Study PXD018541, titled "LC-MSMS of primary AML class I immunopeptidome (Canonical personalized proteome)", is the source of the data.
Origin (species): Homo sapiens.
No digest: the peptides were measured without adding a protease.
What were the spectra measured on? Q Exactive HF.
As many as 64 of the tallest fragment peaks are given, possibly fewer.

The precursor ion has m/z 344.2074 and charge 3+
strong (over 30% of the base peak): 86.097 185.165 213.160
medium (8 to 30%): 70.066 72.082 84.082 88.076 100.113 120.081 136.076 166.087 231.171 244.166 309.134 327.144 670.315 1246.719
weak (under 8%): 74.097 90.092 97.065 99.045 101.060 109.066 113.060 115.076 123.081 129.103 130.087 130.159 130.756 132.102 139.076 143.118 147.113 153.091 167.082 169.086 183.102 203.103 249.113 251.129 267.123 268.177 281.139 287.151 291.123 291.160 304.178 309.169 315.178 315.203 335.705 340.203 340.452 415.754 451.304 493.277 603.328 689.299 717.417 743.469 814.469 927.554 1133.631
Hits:
  FRIEGLAPK: almost certain
Modified residues: none
Formula: C48H79N13O12
Share of listed intensity explained: 27%
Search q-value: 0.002
Protein match: Mitochondrial import receptor subunit TOM5 homolog (TOMM5, Q8N4H5)
Location: 2-10
Measured neutral mass: 1029.600 Da
Ion assignments: 70.066: immonium P, 84.082: immonium K-NH3, 86.097: immonium L/I, 120.081: immonium F, 129.103: y1-H2O, 130.087: y1-NH3, 147.113: y1, 244.166: y2, 287.151: b2-NH3, 304.178: b2, 315.203: y3, 603.328: b5